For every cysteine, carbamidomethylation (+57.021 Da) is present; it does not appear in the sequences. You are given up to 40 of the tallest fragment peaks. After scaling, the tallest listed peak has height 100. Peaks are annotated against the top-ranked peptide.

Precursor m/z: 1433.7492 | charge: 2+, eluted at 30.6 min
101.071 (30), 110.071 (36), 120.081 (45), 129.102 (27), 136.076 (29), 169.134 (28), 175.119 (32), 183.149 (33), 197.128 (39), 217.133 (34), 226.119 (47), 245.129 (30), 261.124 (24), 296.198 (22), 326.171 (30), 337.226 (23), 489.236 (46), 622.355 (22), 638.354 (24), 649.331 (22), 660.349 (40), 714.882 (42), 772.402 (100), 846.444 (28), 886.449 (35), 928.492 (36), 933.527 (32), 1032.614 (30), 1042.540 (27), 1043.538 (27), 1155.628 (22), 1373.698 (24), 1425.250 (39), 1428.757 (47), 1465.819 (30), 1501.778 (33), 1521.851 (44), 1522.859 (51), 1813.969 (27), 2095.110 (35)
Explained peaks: 175.12 is y1 +R; 928.49 is y7; 1042.54 is y8 +N; 1155.63 is y9 +L; 1521.85 is y13; 1813.97 is y15 +YQ[+0.9840]; 245.13 is b2 +FP; 649.33 is b5 +QYL; 217.13 is a2; 1425.25 is p-NH3^2; 101.07 is imm Q; 120.08 is imm F; 136.08 is imm Y; 1043.54 is y8 13C; 1522.86 is y13 13C
Best candidate: FPQYLQYLYQ[+0.9840]GPIVLNPWDQVKR [35%]; FPQYLQYLYQGPIVLN[+0.9840]PWDQVKR [15%]
Precursor neutral mass: 2865.484 Da

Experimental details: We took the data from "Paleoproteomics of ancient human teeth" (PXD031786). Derived from Homo sapiens. The sample: material: ancient tooth. The protease here was trypsin. MS used: Orbitrap Exploris 480.